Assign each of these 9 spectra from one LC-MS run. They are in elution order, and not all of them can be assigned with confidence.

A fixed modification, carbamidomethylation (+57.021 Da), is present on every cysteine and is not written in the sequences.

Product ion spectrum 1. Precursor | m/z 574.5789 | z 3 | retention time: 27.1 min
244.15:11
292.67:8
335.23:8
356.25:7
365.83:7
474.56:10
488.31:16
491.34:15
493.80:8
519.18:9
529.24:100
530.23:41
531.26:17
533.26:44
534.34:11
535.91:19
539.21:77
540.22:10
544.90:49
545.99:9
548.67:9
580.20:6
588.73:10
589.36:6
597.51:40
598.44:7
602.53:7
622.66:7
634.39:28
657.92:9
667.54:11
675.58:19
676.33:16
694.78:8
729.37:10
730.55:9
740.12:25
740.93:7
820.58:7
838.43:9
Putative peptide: none found

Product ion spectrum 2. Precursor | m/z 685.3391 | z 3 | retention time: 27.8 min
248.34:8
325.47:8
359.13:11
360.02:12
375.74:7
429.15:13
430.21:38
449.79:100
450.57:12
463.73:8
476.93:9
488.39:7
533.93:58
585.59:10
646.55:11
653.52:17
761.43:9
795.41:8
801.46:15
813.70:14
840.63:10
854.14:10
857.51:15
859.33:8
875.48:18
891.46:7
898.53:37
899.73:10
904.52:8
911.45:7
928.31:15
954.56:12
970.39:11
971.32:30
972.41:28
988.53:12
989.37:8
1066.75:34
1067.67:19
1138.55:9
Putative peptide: QATQGDCNIPAPPATDAKAK (0.90)
Precursor error: +2.7 ppm | Intensity explained: 66% | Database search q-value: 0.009 | Protein match: Diazepam-binding inhibitor-like 5 (A0A4X1U377) | Organism: Sus scrofa
Peak identities:
248.34:8 = ?
325.47:8 = ?
359.13:11 = ?
360.02:12 = ?
375.74:7 = ?
429.15:13 = b4
430.21:38 = ?
449.79:100 = y9++
450.57:12 = ?
463.73:8 = ?
476.93:9 = ?
488.39:7 = ?
533.93:58 = y11++
585.59:10 = y17+++
646.55:11 = ?
653.52:17 = ?
761.43:9 = b7
795.41:8 = ?
801.46:15 = y8
813.70:14 = y16++
840.63:10 = ?
854.14:10 = ?
857.51:15 = b8-H2O
859.33:8 = ?
875.48:18 = b8
891.46:7 = ?
898.53:37 = y9
899.73:10 = y9 isotope
904.52:8 = ?
911.45:7 = ?
928.31:15 = y18++
954.56:12 = b19++ or y19-H2O++
970.39:11 = b9-H2O
971.32:30 = b9-NH3
972.41:28 = ?
988.53:12 = b9
989.37:8 = b9 isotope
1066.75:34 = y11
1067.67:19 = y11 isotope
1138.55:9 = b11-H2O

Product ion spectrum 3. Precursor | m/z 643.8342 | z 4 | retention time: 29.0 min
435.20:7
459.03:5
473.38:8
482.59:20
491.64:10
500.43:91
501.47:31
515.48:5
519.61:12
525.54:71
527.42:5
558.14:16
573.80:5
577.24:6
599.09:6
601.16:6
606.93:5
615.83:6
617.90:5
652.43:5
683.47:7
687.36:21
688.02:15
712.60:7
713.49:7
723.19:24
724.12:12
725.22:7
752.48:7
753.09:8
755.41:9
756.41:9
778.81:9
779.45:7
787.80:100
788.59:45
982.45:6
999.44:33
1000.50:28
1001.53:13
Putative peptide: KQSPPKKPTPAAAAAEPFDNSTYR (0.90)
Precursor error: -0.2 ppm | Intensity explained: 55% | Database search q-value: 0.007 | Protein match: NADH dehydrogenase [ubiquinone] flavoprotein 3, mitochondrial (A0A480TFA5) | Organism: Sus scrofa
Peak identities:
435.20:7 = ?
459.03:5 = ?
473.38:8 = ?
482.59:20 = b15+++
491.64:10 = ?
500.43:91 = y8++
501.47:31 = ?
515.48:5 = ?
519.61:12 = ?
525.54:71 = b16+++
527.42:5 = ?
558.14:16 = ?
573.80:5 = ?
577.24:6 = ?
599.09:6 = ?
601.16:6 = ?
606.93:5 = ?
615.83:6 = ?
617.90:5 = ?
652.43:5 = ?
683.47:7 = ?
687.36:21 = b14++
688.02:15 = ?
712.60:7 = ?
713.49:7 = ?
723.19:24 = b15++
724.12:12 = ?
725.22:7 = ?
752.48:7 = ?
753.09:8 = ?
755.41:9 = y6
756.41:9 = ?
778.81:9 = b16-H2O++ or b16-NH3++
779.45:7 = ?
787.80:100 = b16++
788.59:45 = ?
982.45:6 = y8-NH3
999.44:33 = y8
1000.50:28 = ?
1001.53:13 = ?

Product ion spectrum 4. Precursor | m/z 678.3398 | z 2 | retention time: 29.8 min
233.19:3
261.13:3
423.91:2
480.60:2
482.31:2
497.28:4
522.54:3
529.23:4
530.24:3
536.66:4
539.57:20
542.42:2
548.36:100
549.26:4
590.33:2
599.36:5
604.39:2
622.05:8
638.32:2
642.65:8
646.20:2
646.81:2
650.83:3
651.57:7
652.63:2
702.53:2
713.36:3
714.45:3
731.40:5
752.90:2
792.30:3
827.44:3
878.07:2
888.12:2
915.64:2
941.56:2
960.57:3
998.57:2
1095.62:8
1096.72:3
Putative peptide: IFPGNLDNNSHK (0.95)
Precursor error: +1.5 ppm | Intensity explained: 65% | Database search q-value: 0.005
Peak identities:
233.19:3 = a2
261.13:3 = b2
423.91:2 = ?
480.60:2 = ?
482.31:2 = ?
497.28:4 = ?
522.54:3 = ?
529.23:4 = b5
530.24:3 = ?
536.66:4 = ?
539.57:20 = y10-H2O++
542.42:2 = ?
548.36:100 = y10++
549.26:4 = ?
590.33:2 = ?
599.36:5 = y5
604.39:2 = ?
622.05:8 = y11++
638.32:2 = ?
642.65:8 = ?
646.20:2 = ?
646.81:2 = ?
650.83:3 = ?
651.57:7 = ?
652.63:2 = ?
702.53:2 = ?
713.36:3 = ?
714.45:3 = ?
731.40:5 = ?
752.90:2 = ?
792.30:3 = ?
827.44:3 = y7
878.07:2 = ?
888.12:2 = ?
915.64:2 = ?
941.56:2 = ?
960.57:3 = ?
998.57:2 = ?
1095.62:8 = y10
1096.72:3 = y10 isotope

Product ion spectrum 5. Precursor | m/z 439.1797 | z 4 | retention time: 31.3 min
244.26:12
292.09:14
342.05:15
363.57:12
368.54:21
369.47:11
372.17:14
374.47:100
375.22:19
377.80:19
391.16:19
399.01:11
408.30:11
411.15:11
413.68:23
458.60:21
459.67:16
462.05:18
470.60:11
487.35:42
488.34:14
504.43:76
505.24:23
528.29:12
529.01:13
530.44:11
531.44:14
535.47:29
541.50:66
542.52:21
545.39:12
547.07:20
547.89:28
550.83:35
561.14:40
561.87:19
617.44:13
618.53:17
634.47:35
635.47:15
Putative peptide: no reliable match

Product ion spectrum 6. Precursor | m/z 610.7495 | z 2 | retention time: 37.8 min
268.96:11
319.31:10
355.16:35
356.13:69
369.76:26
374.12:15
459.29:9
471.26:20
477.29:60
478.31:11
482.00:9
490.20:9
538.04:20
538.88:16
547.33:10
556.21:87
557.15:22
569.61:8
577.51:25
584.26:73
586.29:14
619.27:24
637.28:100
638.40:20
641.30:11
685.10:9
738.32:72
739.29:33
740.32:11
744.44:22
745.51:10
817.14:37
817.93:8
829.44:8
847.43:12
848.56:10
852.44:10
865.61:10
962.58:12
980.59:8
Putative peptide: unassigned

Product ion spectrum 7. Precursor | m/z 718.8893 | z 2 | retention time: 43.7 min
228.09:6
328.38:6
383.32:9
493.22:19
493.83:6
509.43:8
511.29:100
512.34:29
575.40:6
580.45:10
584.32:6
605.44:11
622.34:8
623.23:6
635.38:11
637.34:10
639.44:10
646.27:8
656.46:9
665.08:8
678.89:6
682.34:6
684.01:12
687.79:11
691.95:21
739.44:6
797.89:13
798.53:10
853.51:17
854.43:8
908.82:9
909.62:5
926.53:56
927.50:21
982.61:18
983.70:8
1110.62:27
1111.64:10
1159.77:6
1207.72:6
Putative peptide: AGVVQEDVQPPGLK (0.90)
Precursor error: -2.1 ppm | Intensity explained: 63% | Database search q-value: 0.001 | Protein match: Small integral membrane protein 20 (SMIM20, A0A4X1V8N2) | Organism: Sus scrofa
Peak identities:
228.09:6 = b3
328.38:6 = ?
383.32:9 = ?
493.22:19 = ?
493.83:6 = ?
509.43:8 = ?
511.29:100 = y5
512.34:29 = y5 isotope
575.40:6 = ?
580.45:10 = ?
584.32:6 = b6
605.44:11 = y11++
622.34:8 = y6-NH3
623.23:6 = ?
635.38:11 = ?
637.34:10 = ?
639.44:10 = y6
646.27:8 = ?
656.46:9 = ?
665.08:8 = ?
678.89:6 = ?
682.34:6 = b7-NH3
684.01:12 = ?
687.79:11 = ?
691.95:21 = ?
739.44:6 = ?
797.89:13 = ?
798.53:10 = b8
853.51:17 = y8
854.43:8 = y8 isotope
908.82:9 = ?
909.62:5 = ?
926.53:56 = b9
927.50:21 = b9 isotope
982.61:18 = y9
983.70:8 = y9 isotope
1110.62:27 = y10
1111.64:10 = y10 isotope
1159.77:6 = b12-H2O
1207.72:6 = ?

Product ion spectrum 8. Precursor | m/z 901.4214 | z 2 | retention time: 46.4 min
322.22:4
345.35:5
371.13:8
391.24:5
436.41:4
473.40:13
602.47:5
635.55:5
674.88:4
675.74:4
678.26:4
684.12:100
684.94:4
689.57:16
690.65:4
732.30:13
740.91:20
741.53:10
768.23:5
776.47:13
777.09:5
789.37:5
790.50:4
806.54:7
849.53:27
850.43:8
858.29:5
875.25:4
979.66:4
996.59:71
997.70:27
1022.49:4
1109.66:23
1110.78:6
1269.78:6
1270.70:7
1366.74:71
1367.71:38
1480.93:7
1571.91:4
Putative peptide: SYANPCIFCSEKLGR (0.70) / SYANPCIFCSEKGLR (0.25)
Peak identities for the leading candidate:
322.22:4 = b3
345.35:5 = y3
371.13:8 = ?
391.24:5 = ?
436.41:4 = b4
473.40:13 = y4
602.47:5 = y5
635.55:5 = y10++
674.88:4 = y11-H2O++
675.74:4 = ?
678.26:4 = ?
684.12:100 = y11++
684.94:4 = ?
689.57:16 = y6
690.65:4 = y6 isotope
732.30:13 = ?
740.91:20 = y12++
741.53:10 = ?
768.23:5 = ?
776.47:13 = y13++
777.09:5 = ?
789.37:5 = b7-NH3
790.50:4 = ?
806.54:7 = b7
849.53:27 = y7
850.43:8 = y7 isotope
858.29:5 = y14++
875.25:4 = ?
979.66:4 = y8-NH3
996.59:71 = y8
997.70:27 = y8 isotope
1022.49:4 = ?
1109.66:23 = y9
1110.78:6 = y9 isotope
1269.78:6 = y10
1270.70:7 = ?
1366.74:71 = y11
1367.71:38 = y11 isotope
1480.93:7 = y12
1571.91:4 = ?

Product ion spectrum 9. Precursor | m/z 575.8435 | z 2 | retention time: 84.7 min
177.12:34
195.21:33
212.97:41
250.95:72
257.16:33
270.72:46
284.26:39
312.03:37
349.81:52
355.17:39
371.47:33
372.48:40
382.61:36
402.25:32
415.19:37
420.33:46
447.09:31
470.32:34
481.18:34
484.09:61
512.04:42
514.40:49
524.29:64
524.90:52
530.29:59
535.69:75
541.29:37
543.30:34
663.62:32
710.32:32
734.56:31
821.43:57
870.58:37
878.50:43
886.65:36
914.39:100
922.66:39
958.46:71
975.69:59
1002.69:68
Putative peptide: no peptide assigned

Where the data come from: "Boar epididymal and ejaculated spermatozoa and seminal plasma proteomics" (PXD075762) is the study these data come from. The origin of the sample is Sus scrofa domesticus. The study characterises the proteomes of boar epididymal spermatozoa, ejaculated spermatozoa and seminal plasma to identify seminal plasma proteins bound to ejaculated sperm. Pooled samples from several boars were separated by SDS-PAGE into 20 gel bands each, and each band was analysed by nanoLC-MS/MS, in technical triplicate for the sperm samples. SDS protein extraction, SDS-PAGE (4-20%) cut into 20 bands, in-gel digestion, C18 zip-tip cleanup; nanoLC (PepMap C18 50 cm, 90 min gradient) on LTQ Orbitrap Velos, positive DDA top-20 CID. Enzyme: trypsin. Fragmentation: CID; instrument: LTQ Orbitrap Velos. Fragment tolerance: 0.5 m/z.